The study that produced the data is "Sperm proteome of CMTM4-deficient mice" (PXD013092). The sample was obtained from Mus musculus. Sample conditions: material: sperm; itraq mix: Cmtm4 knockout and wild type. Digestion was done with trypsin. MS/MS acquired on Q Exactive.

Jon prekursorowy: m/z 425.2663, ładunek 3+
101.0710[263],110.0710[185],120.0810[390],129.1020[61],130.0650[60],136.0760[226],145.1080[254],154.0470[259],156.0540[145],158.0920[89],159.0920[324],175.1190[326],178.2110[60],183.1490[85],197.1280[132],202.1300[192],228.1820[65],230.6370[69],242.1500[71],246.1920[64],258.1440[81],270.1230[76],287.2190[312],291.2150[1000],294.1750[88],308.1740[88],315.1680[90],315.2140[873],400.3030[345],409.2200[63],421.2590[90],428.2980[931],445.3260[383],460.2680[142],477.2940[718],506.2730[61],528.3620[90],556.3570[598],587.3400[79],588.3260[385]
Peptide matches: {"[+144.1021]-GLLQLQWK[+144.1021]": "confident"}
Modifications: an iTRAQ 4-plex tag on the N-terminus and an iTRAQ 4-plex tag on K8; Chemical formula: C55[13C]6H100N14[15N]2O13; Bonds covered: 6 of 7; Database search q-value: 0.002; Precursor neutral mass: 1272.777 Da; Stretches of unproven order: L5-Q6
Explained peaks:
101.0710[263] [immonium Q],110.0710[185] [unknown],120.0810[390] [unknown],129.1020[61] [unknown],130.0650[60] [unknown],136.0760[226] [unknown],145.1080[254] [intact tag],154.0470[259] [unknown],156.0540[145] [unknown],158.0920[89] [unknown],159.0920[324] [immonium W],175.1190[326] [unknown],178.2110[60] [unknown],183.1490[85] [unknown],197.1280[132] [unknown],202.1300[192] [b1],228.1820[65] [unknown],230.6370[69] [y2-17(2+)],242.1500[71] [int(LQ)],246.1920[64] [unknown],258.1440[81] [unknown],270.1230[76] [unknown],287.2190[312] [a2],291.2150[1000] [y1],294.1750[88] [unknown],308.1740[88] [unknown],315.1680[90] [unknown],315.2140[873] [b2],400.3030[345] [a3],409.2200[63] [unknown],421.2590[90] [unknown],428.2980[931] [b3],445.3260[383] [unknown],460.2680[142] [y2-17],477.2940[718] [y2],506.2730[61] [unknown],528.3620[90] [a4],556.3570[598] [b4],587.3400[79] [y3-18],588.3260[385] [y3-17]